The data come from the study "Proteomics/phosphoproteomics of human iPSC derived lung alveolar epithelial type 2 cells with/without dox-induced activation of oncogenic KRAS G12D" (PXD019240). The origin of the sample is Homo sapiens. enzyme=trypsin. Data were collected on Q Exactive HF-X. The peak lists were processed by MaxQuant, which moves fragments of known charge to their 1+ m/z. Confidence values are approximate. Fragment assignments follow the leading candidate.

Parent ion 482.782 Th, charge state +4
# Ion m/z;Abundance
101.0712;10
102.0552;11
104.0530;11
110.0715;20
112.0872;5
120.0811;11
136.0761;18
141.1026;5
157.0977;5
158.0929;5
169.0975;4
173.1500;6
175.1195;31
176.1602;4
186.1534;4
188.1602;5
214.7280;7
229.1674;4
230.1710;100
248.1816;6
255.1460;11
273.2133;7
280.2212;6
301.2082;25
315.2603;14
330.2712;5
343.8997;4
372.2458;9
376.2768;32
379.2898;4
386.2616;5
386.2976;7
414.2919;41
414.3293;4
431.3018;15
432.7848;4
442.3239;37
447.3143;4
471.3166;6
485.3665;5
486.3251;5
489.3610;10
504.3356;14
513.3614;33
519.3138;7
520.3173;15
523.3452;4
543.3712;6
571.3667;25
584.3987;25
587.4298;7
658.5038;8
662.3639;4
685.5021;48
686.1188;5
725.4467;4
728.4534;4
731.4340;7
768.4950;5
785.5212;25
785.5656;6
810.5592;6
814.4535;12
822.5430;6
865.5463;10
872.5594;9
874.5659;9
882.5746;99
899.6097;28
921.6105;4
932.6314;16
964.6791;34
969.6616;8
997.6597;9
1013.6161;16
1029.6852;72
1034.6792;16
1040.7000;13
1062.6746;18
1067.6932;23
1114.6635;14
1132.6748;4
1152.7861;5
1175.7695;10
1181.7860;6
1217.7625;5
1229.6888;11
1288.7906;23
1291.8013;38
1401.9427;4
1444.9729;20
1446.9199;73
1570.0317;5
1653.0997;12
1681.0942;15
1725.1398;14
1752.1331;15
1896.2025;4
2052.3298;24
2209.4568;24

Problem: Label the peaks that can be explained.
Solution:
175.12  y1 +R
785.52  y5
882.57  y6 +P
1013.62  y7 +M
1114.66  y8 +T
1229.69  y9 +D
442.32  b2 +[TMT6plex]-IV
571.37  b3 +E
814.45  b5 +QD
158.09  y1-17
768.50  y5-17
865.55  y6-17
315.26  a1
414.33  a2
543.37  a3
101.07  immonium Q
102.06  immonium E
104.05  immonium M
112.09  immonium R-17
230.17  cleaved tag

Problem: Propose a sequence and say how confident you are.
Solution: [TMT6plex]-IVEQDTMPPK[TMT6plex]GVR, 99%

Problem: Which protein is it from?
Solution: ATP-dependent RNA helicase DDX3X (DDX3X, O00571), residues 364 to 376 (not unique: other genes encoding it, 1).